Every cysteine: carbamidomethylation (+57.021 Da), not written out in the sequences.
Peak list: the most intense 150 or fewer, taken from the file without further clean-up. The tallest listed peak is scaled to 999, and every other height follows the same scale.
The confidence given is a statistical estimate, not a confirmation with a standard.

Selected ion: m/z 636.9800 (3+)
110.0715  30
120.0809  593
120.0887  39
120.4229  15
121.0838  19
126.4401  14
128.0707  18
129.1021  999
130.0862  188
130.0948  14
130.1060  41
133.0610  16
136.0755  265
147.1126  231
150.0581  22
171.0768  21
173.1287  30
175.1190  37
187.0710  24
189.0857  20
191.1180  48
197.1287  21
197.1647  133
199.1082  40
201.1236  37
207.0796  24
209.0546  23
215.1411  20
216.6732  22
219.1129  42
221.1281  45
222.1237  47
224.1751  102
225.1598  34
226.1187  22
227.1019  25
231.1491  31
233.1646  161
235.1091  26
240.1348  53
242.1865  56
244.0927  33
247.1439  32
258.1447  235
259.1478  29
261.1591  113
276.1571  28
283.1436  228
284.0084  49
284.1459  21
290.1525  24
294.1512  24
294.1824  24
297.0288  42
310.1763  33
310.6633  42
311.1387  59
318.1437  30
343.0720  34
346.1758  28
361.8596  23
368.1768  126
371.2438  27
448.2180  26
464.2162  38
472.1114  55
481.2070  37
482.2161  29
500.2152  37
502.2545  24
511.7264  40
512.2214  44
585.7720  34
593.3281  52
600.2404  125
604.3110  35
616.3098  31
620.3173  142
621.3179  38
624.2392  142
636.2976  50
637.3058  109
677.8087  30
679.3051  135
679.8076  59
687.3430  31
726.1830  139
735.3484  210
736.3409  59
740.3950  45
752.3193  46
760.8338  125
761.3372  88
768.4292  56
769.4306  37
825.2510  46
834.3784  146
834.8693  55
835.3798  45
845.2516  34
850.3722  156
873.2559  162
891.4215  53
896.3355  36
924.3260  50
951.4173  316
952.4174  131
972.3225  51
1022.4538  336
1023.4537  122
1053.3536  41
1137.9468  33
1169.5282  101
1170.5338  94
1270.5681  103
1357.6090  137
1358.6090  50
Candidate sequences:
#1 KLFYSTFATDDRKEGM, 90%
Elemental formula: C85H129N21O27S | Calculated monoisotopic mass: 1907.9087 Da | Error: +4.9 ppm | Explained intensity: 54% | Bond coverage: 13 of 15 | Protein: Enoyl-CoA hydratase, mitochondrial (ECHS1, P30084) | Protein positions: 261-276 | Measured neutral mass: 1907.918 Da | Order not shown by the fragments: K1-L2, K13-E14
What each peak is:
mz,ion
120.0809,imm F
1022.4538,y9
951.4173,y8
136.0755,imm Y
258.1447,internal KE
283.1436,internal FY-CO
735.3484,y6
233.1646,internal LF-CO
850.3722,y7
834.3784,y14(2+)
620.3173,y5
1357.6090,y12
679.3051,y12(2+)
952.4174,y8+i
368.1768,y6(2+)
760.8338,y13(2+)
1023.4537,y9+i
261.1591,internal LF
1270.5681,y11
224.1751,b2-H2O
1169.5282,y10
1170.5338,y10+i
761.3372,y13(2+)+i
311.1387,internal FY
679.8076,y12(2+)+i
242.1865,b2
240.1348,internal KE-H2O
1358.6090,y12+i
191.1180,internal FA-CO
752.3193,y13-NH3(2+)
740.3950,b6
310.6633,y5(2+)
219.1129,internal FA
511.7264,y9(2+)
621.3179,y5+i
464.2162,y4
225.1598,b2-NH3
259.1478,internal KE+i
371.2438,b3-H2O
207.0796,y2
187.0710,internal EG
150.0581,y1
171.0768,internal ST-H2O
284.1459,internal FY-CO+i
189.0857,internal ST
121.0838,imm F+i

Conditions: Sample organism: Homo sapiens. These are HCD spectra.